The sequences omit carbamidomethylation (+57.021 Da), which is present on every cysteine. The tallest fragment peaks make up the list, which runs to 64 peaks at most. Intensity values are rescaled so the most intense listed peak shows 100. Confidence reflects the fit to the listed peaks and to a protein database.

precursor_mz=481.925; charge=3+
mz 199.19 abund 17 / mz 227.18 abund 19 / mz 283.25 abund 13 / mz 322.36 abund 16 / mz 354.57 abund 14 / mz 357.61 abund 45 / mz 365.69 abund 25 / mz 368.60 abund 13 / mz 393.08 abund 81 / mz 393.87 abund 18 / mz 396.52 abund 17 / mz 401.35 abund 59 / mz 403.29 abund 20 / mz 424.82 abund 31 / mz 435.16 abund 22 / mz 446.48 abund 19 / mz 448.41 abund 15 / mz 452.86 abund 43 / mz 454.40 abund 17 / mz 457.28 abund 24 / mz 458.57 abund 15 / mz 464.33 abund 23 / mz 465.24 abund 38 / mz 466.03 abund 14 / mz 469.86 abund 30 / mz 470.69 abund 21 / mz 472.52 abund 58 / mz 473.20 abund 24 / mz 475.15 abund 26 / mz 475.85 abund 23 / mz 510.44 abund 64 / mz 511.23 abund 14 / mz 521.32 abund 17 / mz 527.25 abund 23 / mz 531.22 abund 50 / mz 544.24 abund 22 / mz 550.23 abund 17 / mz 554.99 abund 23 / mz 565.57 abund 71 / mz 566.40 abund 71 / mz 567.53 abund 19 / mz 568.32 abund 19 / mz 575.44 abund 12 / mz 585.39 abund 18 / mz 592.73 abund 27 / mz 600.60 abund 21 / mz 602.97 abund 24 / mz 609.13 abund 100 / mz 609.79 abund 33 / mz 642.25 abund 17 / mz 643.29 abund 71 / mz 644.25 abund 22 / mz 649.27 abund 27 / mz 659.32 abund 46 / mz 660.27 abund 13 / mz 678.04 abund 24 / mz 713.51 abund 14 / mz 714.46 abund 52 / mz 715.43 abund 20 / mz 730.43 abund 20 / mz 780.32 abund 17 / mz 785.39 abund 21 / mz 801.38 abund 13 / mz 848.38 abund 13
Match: ILGEMVAAQQQQK [secure, 99%]
Modifications: none
Molecular formula: C61H106N18O20S
Backbone bonds with an ion: 9 of 12
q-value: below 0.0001
Residues the ladder does not order: G3-M5
Fragment ions: a2 199.19; b2 227.18; b6(2+) 322.36; b7(2+) 357.61; y6(2+) 365.69; b8(2+) 393.08; y7(2+) 401.35; y3 403.29; b9(2+) 457.28; b10(2+) 521.32; y4 531.22; b5 544.24; b11(2+) 585.39; y11(2+) 609.13; y5-NH3 642.25; b6 643.29; b6 M+1 644.25; b12(2+) 649.27; y5 659.32; y5 M+1 660.27; b7 714.46; b7 M+1 715.43; y6 730.43; b8 785.39; y7 801.38

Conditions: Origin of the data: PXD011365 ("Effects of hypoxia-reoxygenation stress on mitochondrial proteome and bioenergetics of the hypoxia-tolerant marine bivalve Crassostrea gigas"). The sample derives from Magallana gigas. Sample conditions: material: gill mitochondria; extract: phosphoprotein-enriched mitochondrial proteins. Cleavage enzyme: trypsin. Fragment m/z values are accurate only to about 0.5.